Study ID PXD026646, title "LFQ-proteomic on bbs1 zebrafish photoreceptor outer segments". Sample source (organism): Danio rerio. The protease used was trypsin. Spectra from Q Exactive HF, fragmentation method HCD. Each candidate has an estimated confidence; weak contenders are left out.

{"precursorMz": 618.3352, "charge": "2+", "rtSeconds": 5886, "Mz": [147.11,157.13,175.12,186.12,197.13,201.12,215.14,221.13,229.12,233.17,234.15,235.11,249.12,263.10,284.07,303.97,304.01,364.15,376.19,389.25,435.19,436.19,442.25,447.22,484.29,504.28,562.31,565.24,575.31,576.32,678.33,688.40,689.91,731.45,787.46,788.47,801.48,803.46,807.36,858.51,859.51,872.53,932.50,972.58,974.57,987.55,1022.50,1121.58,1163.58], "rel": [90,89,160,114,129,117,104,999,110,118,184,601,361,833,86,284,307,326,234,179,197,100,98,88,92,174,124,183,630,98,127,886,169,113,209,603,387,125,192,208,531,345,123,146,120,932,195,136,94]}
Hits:
#1 TFDALLADLTR | 99%
Share of listed intensity explained: 59%; Bonds covered: 8 of 10; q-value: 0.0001; From protein: Serine/threonine-protein kinase DCLK1a isoform X1 (dclk1a, A0AC58GK97); Species: Danio rerio; Precursor neutral mass: 1234.656 Da; Residues the ladder does not order: T1-F2, L9-T10
Interpreted peaks:
175.12  y1 +R
389.25  y3 +LT
504.28  y4 +D
575.31  y5 +A
688.40  y6 +L
801.48  y7 +L
872.53  y8 +A
987.55  y9 +D
249.12  b2 +TF
364.15  b3 +D
435.19  b4 +A
221.13  a2
197.13  int(LT-H2O)
201.12  int(DL-CO)
215.14  int(LT)
229.12  int(DL)
235.11  int(FD-CO)
263.10  int(FD)
447.22  int(FDAL)